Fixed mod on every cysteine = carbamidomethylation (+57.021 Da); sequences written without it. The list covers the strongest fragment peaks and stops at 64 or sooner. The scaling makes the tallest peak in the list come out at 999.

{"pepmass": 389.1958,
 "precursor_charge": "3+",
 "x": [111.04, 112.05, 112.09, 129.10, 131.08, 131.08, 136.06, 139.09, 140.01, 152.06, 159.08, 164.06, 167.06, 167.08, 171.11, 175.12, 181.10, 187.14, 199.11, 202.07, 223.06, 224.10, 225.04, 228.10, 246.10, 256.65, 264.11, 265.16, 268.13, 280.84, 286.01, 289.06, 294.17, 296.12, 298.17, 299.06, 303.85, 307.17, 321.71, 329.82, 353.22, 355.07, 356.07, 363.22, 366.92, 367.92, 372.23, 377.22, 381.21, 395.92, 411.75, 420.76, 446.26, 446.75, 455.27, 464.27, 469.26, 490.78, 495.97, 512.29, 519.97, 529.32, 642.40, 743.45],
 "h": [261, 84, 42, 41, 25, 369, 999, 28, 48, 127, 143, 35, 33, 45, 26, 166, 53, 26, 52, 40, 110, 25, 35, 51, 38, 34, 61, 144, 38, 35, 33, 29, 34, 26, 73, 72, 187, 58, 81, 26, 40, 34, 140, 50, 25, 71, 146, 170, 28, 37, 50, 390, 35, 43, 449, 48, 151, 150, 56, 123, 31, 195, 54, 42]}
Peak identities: 455.27 is y8-H3PO4^2; 420.76 is y7^2; 131.08 is a2; 529.32 is y4; 175.12 is y1; 490.78 is y9-H3PO4^2; 372.23 is y6^2; 265.16 is y4^2; 159.08 is b2; 512.29 is y4-NH3; 321.71 is y5^2; 642.40 is y5; 181.10 is int(PT-H2O); 199.11 is int(PT); 228.10 is b3-H3PO4; 411.75 is y7-H2O^2; 363.22 is y6-H2O^2; 743.45 is y6; 112.09 is immonium R-NH3; 280.84 is y7^3; 256.65 is y4-NH3^2; 171.11 is int(PT-CO)
Assignment: SAS[Phospho]PTLPTRR, probability 0.99
Molecular formula: C45H81N16O18P; Bonds covered: 6 of 9; Neutral mass: 1164.566 Da

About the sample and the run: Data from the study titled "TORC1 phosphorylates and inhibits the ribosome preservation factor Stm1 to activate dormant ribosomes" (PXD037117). The study covers Saccharomyces cerevisiae and Homo sapiens. Sample conditions: extract: phosphopeptides (Fe(III)-IMAC enrichment). Instrument: Orbitrap Fusion Lumos.